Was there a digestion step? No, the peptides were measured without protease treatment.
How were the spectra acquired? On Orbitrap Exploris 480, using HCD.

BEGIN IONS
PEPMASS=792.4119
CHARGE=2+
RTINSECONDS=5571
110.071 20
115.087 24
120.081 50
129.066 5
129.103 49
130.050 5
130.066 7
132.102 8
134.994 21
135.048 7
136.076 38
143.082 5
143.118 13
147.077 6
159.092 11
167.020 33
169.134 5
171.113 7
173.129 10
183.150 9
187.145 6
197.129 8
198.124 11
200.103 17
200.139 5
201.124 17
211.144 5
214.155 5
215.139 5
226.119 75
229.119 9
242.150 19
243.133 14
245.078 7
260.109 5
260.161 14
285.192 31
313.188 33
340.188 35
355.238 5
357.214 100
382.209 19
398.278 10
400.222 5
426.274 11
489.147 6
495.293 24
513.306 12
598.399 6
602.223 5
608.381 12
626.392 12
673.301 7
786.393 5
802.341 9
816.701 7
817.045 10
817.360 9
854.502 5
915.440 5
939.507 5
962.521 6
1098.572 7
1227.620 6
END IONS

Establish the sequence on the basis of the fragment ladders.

Precursor m/z 792.4119, charge 2+, neutral mass 1582.809 Da.

y ions read from the C-terminal end; the starting point is water plus a proton (19.018):
y1 132.102: +113.084 = L/I
y2 260.161: +128.059 = Q
y3 357.214: +97.053 = P
Gap from the last y ion to MH+: 1226.60 = an open gap

From a start of one proton (1.007), the b ions read from the N-terminal end:
b2 143.082: +142.075 = maybe A + A
b3 200.103: +57.021 = G
b4 313.188: +113.085 = L/I
b5 426.274: +113.086 = L/I
b6 513.306: +87.032 = S
b7 626.392: +113.086 = L/I
b9 854.502: +228.110 = possibly D + L/I, or E + V, or M + P
b11 1098.572: +244.070 = possibly D + E, or M(+15.99) + P
b12 1227.620: +129.048 = E
How far from the last b ion to MH+ minus water? 338.19 = an open gap

Result: <142.075>GLLSL<228.110><244.070>EPQL, incomplete where a mass is shown. L stands for leucine or isoleucine, which have the same mass.

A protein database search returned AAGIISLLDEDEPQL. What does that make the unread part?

142.075 Da is AA, whose residues add up to 142.074.
228.110 Da is LD, whose residues add up to 228.111.
244.070 Da is ED, whose residues add up to 244.070.
Total: 1582.809 Da calculated, 1582.809 Da from the precursor.

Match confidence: 99%
Peak annotations: a2 = 115.09; y1 = 132.10; b2 = 143.08; b3 = 200.10; y2-H2O = 242.15; y2-NH3 = 243.13; y2 = 260.16; a4 = 285.19; b4 = 313.19; y3-NH3 = 340.19; int(AGII) = 355.24; y3 = 357.21; a5 = 398.28; b5 = 426.27; int(DEDE) = 489.15; b6-H2O = 495.29; b6 = 513.31; b7-H2O = 608.38; b7 = 626.39; b9 = 854.50; b11 = 1098.57; b12 = 1227.62